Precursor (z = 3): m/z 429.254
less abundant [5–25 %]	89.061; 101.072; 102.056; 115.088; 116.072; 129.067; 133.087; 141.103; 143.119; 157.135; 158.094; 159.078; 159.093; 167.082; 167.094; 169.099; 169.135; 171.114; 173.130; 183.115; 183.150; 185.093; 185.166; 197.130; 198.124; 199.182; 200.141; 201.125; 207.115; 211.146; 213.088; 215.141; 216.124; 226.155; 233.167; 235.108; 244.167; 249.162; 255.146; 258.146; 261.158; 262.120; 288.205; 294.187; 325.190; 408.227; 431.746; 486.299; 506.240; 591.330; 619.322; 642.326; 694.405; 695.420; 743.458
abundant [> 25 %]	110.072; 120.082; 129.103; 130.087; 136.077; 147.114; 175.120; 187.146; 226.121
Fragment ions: 147.11 y1; 244.17 y2; 431.75 y7++; 197.13 b2; 325.19 b3; 129.10 y1-H2O; 130.09 y1-NH3; 226.16 y2-H2O; 169.14 a2; 101.07 imm. Q; 110.07 imm. H
Hits:
* VPQVPDVH[+57.0215]LPK, probability 60%
* VPQVPD[+57.0215]VHLPK, probability 10%
* other, probability 30%
Positional isomers that this scan does not fully resolve.
Observed mass: 1284.740 Da

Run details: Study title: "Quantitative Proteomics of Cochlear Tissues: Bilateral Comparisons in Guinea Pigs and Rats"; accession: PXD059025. Species in the dataset: Rattus norvegicus and Cavia porcellus. Sample conditions: run type: fraction series; material: cochlea (whole tissue); health: healthy; extract: SDS-PAGE in-gel trypsin digest; fraction: gel slice 2. Enzymatic digestion was performed using trypsin. The peptide ions were fragmented by HCD; the mass spectrometer was Q Exactive.